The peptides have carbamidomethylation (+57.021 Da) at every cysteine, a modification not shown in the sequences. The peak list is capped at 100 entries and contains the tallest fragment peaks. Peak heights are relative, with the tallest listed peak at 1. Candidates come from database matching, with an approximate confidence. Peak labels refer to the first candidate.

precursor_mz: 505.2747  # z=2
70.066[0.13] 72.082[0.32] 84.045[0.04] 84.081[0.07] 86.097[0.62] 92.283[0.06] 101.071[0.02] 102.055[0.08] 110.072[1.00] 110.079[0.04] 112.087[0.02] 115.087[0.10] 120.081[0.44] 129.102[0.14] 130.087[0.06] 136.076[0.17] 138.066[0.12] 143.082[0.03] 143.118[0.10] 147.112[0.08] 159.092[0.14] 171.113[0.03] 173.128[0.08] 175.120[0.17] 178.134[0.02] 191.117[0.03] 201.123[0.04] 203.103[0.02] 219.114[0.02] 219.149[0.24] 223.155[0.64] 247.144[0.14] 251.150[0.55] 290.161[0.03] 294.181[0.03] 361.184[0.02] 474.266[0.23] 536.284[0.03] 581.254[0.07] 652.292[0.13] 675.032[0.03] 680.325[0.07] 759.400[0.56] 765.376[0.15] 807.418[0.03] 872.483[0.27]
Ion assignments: 175.12 [y1+ +R], 361.18 [y3+ +GE], 474.27 [y4+ +I], 759.40 [y7+ +GLD], 872.48 [y8+ +L], 251.15 [b2+ +HL], 536.28 [b5+ +GLD], 290.16 [b3-H2O+], 223.16 [a2+], 143.12 [internal LG-CO], 171.11 [internal LG], 84.05 [immonium E-H2O], 86.10 [immonium L/I], 102.06 [immonium E], 110.07 [immonium H], 112.09 [immonium R-NH3]
Sequence: HLGLDIGER
Match probability: 0.99
Mods: none
Molecular formula: C43H72N14O14
Precursor error: -0.4 ppm
Matched intensity: 59%
Backbone bonds with an ion: 5 of 8
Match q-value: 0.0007
Measured neutral mass: 1008.535 Da
Order not fixed by the main ion series: G3-D5, G7-E8

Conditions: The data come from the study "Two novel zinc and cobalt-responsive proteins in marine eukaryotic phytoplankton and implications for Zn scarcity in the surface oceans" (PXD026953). Digested with trypsin. Spectra from Q Exactive.